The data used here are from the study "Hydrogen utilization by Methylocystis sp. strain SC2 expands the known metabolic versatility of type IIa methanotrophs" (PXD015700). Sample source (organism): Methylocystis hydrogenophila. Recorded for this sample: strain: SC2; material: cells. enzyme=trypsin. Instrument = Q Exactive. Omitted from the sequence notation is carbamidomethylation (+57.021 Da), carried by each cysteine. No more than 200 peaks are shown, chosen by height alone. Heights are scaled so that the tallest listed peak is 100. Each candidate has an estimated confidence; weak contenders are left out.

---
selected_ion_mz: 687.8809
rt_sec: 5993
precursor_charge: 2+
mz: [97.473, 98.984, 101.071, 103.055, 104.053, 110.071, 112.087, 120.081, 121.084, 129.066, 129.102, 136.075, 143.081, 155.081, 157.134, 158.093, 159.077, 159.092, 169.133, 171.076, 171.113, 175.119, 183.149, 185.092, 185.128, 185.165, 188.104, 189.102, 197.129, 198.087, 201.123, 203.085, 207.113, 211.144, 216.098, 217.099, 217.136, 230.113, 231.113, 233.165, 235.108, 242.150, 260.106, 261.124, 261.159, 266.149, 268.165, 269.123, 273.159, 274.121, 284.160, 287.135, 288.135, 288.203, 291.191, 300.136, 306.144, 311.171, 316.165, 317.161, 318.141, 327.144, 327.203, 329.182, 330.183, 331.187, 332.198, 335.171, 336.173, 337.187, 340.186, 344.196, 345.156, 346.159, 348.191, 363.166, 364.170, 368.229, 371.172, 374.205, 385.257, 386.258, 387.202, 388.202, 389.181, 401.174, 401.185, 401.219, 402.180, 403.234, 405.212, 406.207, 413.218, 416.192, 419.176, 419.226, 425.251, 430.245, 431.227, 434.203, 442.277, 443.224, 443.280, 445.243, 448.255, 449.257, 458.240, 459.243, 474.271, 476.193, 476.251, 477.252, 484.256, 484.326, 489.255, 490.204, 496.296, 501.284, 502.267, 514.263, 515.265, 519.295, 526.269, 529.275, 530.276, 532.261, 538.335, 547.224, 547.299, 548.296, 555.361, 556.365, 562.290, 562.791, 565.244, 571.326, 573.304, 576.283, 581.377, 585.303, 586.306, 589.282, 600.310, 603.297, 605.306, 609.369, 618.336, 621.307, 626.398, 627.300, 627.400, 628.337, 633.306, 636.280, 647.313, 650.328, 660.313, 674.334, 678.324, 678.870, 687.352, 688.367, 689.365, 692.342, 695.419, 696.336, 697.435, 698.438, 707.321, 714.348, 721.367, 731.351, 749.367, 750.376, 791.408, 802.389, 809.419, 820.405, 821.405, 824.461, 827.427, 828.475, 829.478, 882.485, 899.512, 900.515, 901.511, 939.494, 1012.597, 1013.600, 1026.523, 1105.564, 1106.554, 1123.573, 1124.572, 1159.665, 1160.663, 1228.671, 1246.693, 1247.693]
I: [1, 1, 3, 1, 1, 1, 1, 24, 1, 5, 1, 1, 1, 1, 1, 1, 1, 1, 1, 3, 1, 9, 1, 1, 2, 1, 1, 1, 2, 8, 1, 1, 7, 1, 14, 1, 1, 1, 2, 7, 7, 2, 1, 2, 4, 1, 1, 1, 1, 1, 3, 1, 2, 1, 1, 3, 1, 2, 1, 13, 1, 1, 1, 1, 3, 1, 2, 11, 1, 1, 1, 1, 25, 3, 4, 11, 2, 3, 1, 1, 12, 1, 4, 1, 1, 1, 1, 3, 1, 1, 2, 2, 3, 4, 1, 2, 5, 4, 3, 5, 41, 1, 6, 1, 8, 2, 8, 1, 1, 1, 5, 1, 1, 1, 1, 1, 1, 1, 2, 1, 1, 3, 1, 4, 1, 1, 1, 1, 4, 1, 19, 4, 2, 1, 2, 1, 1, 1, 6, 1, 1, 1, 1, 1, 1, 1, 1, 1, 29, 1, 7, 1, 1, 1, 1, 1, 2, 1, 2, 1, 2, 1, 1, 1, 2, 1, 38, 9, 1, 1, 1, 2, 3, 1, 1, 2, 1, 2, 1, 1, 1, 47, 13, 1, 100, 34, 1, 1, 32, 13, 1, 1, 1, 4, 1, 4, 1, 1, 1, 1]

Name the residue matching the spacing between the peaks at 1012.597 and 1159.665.
Between the peaks lies a gap of 147.068, matching phenylalanine (F), for which the residue mass is 147.068.

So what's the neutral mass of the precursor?
By the relation M = (m/z − 1.00728) × 2, M is 1373.747 Da.

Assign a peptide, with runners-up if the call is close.
GASFIAMAALGPLR
Confidence in the match: 99%
Other possibilities: n/a

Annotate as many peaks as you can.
{"899.512": "y(9)+", "828.475": "y(8)+", "442.277": "y(4)+", "697.435": "y(7)+", "900.515": "y(9)+ isotope", "1012.597": "y(10)+", "626.398": "y(6)+", "345.156": "b(4)-H2O+", "120.081": "imm. F", "555.361": "y(5)+", "216.098": "b(3)+", "829.478": "y(8)+ isotope", "1013.600": "y(10)+ isotope", "385.257": "y(3)+", "335.171": "a(4)+", "363.166": "b(4)+", "698.438": "y(7)+ isotope", "175.119": "y(1)+", "448.255": "a(5)+", "198.087": "b(3)-H2O+", "458.240": "b(5)-H2O+", "235.108": "int SF", "627.400": "y(6)+ isotope", "207.113": "int SF-CO", "233.165": "int FI-CO", "443.280": "y(4)+ isotope", "476.251": "b(5)+", "425.251": "y(4)-NH3+", "129.066": "b(2)+", "529.275": "b(6)-H2O+", "556.365": "y(5)+ isotope", "1159.665": "y(11)+", "261.159": "int FI", "348.191": "int SFI", "368.229": "y(3)-NH3+", "330.183": "int SFI-H2O", "749.367": "b(8)+", "346.159": "b(4)-H2O+ isotope", "101.071": "a(2)+", "678.324": "b(7)+", "731.351": "b(8)-H2O+", "332.198": "int FIA", "419.226": "int ASFI", "820.405": "b(9)+", "802.389": "b(9)-H2O+", "364.170": "b(4)+ isotope", "242.150": "int ALG", "288.135": "int ASF-H2O", "660.313": "b(7)-H2O+", "449.257": "a(5)+ isotope", "185.128": "int IA", "538.335": "y(5)-NH3+", "274.121": "int AMA", "477.252": "b(5)+ isotope", "459.243": "b(5)-H2O+ isotope", "183.149": "int PL-CO", "211.144": "int PL", "1160.663": "y(11)+ isotope", "306.144": "int ASF", "386.258": "y(3)+ isotope", "882.485": "y(9)-NH3+", "217.099": "int SF-H2O", "268.165": "int LGP", "1246.693": "y(12)+", "121.084": "imm. F isotope", "1247.693": "y(12)+ isotope", "143.081": "int AA", "155.081": "int GP", "336.173": "a(4)+ isotope", "203.085": "int AM", "157.134": "int IA-CO", "188.104": "a(3)+", "331.187": "int SFI-H2O isotope", "159.077": "int AS", "112.087": "imm. R-NH3", "821.405": "b(9)+ isotope", "171.113": "int LG", "609.369": "y(6)-NH3+", "104.053": "imm. M", "530.276": "b(6)-H2O+ isotope", "158.093": "y(1)-NH3+", "288.203": "y(2)+", "678.870": "precursor-H2O++", "721.367": "a(8)+", "901.511": "y(9)+ 2nd isotope", "750.376": "b(8)+ isotope"}

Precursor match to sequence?
Error in ppm: -1.2 (calculated m/z 687.8817).